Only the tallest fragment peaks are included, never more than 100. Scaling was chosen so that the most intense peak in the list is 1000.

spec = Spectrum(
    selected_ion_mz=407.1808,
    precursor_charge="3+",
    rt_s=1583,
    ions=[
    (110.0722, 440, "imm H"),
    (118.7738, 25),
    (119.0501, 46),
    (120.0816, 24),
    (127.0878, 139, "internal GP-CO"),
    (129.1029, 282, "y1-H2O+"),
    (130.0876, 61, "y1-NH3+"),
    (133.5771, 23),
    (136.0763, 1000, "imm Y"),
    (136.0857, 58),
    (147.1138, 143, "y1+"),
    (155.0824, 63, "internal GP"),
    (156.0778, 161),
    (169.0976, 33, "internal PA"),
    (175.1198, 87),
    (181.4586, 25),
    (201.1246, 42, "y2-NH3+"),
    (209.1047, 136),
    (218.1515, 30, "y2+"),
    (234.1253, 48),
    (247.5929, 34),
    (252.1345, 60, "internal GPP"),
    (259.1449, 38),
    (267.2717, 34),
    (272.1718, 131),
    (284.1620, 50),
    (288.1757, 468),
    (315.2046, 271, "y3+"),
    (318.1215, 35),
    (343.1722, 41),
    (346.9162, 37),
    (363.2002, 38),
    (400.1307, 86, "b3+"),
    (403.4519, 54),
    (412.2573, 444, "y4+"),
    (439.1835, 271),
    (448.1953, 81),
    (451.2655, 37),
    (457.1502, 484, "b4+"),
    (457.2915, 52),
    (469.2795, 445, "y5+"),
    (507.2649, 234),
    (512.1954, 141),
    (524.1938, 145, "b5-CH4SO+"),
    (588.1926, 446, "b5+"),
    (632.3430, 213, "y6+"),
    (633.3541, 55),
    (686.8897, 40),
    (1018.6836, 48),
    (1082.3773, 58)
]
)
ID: HM(ox)DGMYGPPAK
ID confidence: almost certain, 99%
Next best: none
PTMs: oxidation on M2; Elemental formula: C52H78N14O16S2; Precursor error: +3.6 ppm; Matched intensity: 65%; From protein: AT-rich interactive domain-containing protein 1B (ARID1B, Q8NFD5); Position in protein: 1445-1455; Protein's organism: Homo sapiens; Observed mass: 1218.521 Da; Order taken from the database: H1-D3

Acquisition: Sample: Homo sapiens. Protein digestion was performed with trypsin. Fragmentation technique: HCD.